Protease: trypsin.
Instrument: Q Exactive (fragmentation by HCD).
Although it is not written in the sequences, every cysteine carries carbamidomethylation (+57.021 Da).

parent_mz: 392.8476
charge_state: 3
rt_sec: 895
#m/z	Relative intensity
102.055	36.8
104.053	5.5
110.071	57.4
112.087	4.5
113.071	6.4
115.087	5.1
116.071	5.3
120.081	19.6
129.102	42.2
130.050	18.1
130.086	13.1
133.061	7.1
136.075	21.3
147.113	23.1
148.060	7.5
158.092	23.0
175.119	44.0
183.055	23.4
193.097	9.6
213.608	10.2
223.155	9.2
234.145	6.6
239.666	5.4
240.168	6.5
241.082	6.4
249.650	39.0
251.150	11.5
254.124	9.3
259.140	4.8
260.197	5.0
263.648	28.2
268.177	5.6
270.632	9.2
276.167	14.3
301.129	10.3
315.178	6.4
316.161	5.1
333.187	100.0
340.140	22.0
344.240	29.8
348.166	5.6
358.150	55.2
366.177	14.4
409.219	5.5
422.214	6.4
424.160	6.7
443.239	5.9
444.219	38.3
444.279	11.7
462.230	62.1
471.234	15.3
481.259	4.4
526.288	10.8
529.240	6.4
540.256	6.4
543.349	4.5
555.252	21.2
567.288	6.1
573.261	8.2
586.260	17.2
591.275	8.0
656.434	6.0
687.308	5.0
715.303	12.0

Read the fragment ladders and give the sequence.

The neutral mass of the precursor (m/z 392.8476, 3+) is 1175.521 Da.

Start at 19.018 (water plus a proton) and follow the y series from the C-terminus:
y1 175.119: +156.101 = R
y2 276.167: +101.048 = T
y3 333.187: +57.020 = G
y4 462.230: +129.043 = E
y5 591.275: +129.045 = E
Step from the final y ion to the whole peptide (MH+): 585.25 = a gap (residues unknown)

b ions, from the N-terminus, starting at a proton (1.007):
b 358.150: +357.143 = a gap (residues unknown)
b 471.234: +113.084 = L/I
b 586.260: +115.026 = perhaps D
b 715.303: +129.043 = E

Putting the steps together: [357.143 Da]L[115.026 Da]EEGTR. This is not a full sequence. I and L are not distinguished.

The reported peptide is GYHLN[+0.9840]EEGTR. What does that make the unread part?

GYH weighs 357.144, for the gap of 357.143.
N[+0.9840] weighs 115.027, for the gap of 115.026.
Total: 1175.521 Da calculated, 1175.521 Da from the precursor.

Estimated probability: 0.98
Annotation: [(102.055, "immonium E"), (110.071, "immonium H"), (112.087, "immonium R-NH3"), (136.075, "immonium Y"), (158.092, "y1-NH3"), (175.119, "y1"), (193.097, "a2"), (223.155, "internal HL-CO"), (251.150, "internal HL"), (259.140, "y2-NH3"), (276.167, "y2"), (301.129, "internal YH"), (315.178, "y3-H2O"), (316.161, "y3-NH3"), (333.187, "y3"), (340.140, "b3-H2O"), (358.150, "b3"), (366.177, "internal HLN[+0.9840]"), (443.239, "a4"), (444.219, "y4-H2O"), (462.230, "y4"), (471.234, "b4"), (529.240, "internal YHLN[+0.9840]"), (573.261, "y5-H2O"), (586.260, "b5"), (591.275, "y5"), (687.308, "a6"), (715.303, "b6")]